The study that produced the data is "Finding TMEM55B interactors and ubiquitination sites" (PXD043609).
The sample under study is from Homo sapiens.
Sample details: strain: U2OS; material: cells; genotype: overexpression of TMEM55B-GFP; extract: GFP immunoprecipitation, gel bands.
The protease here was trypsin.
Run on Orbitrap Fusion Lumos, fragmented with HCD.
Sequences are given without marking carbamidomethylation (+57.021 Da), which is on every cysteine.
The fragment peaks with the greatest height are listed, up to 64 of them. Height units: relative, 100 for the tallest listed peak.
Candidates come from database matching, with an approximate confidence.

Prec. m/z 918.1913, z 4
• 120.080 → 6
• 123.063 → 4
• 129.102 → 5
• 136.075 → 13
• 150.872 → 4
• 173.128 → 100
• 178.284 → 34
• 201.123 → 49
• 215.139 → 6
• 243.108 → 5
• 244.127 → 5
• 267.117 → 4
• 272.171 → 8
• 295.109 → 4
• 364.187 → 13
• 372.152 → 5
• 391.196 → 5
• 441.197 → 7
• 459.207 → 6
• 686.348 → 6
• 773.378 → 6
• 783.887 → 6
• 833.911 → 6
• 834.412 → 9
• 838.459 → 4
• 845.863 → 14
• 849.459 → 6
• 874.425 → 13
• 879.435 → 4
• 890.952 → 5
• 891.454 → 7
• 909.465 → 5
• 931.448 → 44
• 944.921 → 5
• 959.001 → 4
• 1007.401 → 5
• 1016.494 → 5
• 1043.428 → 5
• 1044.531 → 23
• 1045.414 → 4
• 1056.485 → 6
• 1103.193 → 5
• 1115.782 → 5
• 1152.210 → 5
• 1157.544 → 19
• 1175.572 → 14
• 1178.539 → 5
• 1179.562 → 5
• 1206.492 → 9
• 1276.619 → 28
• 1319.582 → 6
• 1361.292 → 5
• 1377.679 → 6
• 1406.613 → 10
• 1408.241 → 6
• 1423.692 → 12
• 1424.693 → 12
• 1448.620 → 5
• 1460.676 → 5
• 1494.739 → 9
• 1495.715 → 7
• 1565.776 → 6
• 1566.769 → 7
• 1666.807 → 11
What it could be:
1) TVYMESLHMQGEIENQITAAFTMIGTSSHLSDK (0.90)
PTMs: none
Formula: C157H249N41O54S3
Precursor error: +5.5 ppm
Intensity explained: 65%
From protein: Inactive tyrosine-protein kinase transmembrane receptor ROR1 (ROR1, Q01973)
Protein positions: 186-218
Taxon: Homo sapiens
Observed mass: 3668.736 Da
Order not shown by the fragments: T1-V2, M4-E12, I13-I17, S28-K33
Annotated peaks:
| m/z | ion |
|---|---|
| 120.080 | imm(F) |
| 129.102 | y1-H2O |
| 136.075 | imm(Y) |
| 173.128 | a2 |
| 201.123 | b2 |
| 215.139 | internal-IT |
| 243.108 | internal-NQ |
| 244.127 | y2-H2O |
| 267.117 | internal-YM-CO |
| 295.109 | internal-YM |
| 364.187 | b3 |
| 372.152 | internal-ENQ |
| 391.196 | internal-TAAF |
| 686.348 | y6 |
| 773.378 | y7 |
| 833.911 | y16++ |
| 834.412 | y16++ 13C |
| 874.425 | y8 |
| 931.448 | y9 |
| 1044.531 | y10 |
| 1175.572 | y11 |
| 1276.619 | y12 |
| 1406.613 | b12 |
| 1423.692 | y13 |
| 1424.693 | y13 13C |
| 1494.739 | y14 |
| 1565.776 | y15 |
| 1566.769 | y15 13C |
| 1666.807 | y16 |